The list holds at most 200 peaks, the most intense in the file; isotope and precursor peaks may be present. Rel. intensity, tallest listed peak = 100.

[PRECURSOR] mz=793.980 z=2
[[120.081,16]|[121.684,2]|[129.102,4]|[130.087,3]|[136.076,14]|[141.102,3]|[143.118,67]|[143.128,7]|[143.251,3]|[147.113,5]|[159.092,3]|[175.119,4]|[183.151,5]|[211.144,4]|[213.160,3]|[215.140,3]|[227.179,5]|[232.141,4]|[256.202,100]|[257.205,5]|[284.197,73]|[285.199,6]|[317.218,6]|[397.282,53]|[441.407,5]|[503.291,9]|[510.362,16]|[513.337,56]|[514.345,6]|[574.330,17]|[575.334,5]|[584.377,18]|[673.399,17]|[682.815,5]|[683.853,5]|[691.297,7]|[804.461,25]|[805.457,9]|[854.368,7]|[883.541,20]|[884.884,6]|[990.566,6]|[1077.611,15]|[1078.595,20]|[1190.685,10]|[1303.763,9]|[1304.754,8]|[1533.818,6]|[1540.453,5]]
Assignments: 129.102 is y(1)-H2O+; 130.087 is y(1)-NH3+; 136.076 is imm(Y); 143.118 is a(1)+; 147.113 is y(1)+; 227.179 is int LL; 256.202 is a(2)+; 257.205 is a(2)+ 13C; 284.197 is b(2)+; 285.199 is b(2)+ 13C; 317.218 is y(3)+; 397.282 is b(3)+; 510.362 is b(4)+; 513.337 is y(5)+; 514.345 is y(5)+ 13C; 584.377 is y(6)+; 804.461 is y(8)+; 805.457 is y(8)+ 13C; 990.566 is y(10)+; 1190.685 is y(12)+; 1303.763 is y(13)+; 1304.754 is y(13)+ 13C
Best match: (cam)-LLLLSSVGYAPVGLK [0.75]
Observed mass: 1585.945 Da

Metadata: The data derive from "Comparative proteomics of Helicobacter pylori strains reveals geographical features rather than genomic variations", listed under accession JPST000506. Recorded for this sample: organism: Helicobacter pylori. Cleavage enzyme: trypsin.